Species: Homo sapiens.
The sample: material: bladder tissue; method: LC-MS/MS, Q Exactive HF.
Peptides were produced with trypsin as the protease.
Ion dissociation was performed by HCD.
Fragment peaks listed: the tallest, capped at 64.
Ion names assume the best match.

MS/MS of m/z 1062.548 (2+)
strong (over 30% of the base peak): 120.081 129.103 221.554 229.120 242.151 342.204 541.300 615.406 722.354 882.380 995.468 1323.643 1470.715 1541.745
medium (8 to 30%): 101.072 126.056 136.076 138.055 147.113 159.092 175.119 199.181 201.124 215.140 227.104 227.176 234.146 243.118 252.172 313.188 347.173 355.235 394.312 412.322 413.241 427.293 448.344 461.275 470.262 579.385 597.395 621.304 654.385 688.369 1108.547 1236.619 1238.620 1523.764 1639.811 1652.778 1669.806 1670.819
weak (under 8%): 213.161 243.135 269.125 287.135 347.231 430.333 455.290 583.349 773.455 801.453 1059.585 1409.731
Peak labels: y1 = 147.11; y3 = 347.23; y4 = 461.28; y5 = 621.30; y6 = 722.35; y7 = 882.38; y8 = 995.47; y9 = 1108.55; y10 = 1236.62; y11 = 1323.64; y12 = 1470.72; y13 = 1541.75; y14 = 1669.81; b2 = 229.12; b3 = 342.20; b4 = 455.29; b5 = 583.35; b6 = 654.39; b7 = 801.45; y1-H2O = 129.10; y14-NH3 = 1652.78; a2 = 201.12; a4 = 427.29; a7 = 773.46; internal LL-CO = 199.18; internal LL = 227.18; internal LQ = 242.15; internal LQA = 313.19; internal QAF = 347.17; internal LLQ = 355.24; internal DLLQ = 470.26; imm. Q = 101.07; imm. F = 120.08; y14 13C = 1670.82
Peptide: IDLLQAFSQLIC(cam)TC(cam)NSLK
Match probability: 99%
Modifications: carbamidomethylation on C12 and carbamidomethylation on C14
Explained intensity: 67%
Bond coverage: 15 of 17
Source protein: Integrator complex subunit 7 (INTS7, Q9NVH2)
Position in protein: 625-642
Protein's organism: Homo sapiens
Measured neutral mass: 2123.081 Da
Order not fixed by the main ion series: I1-D2, S16-L17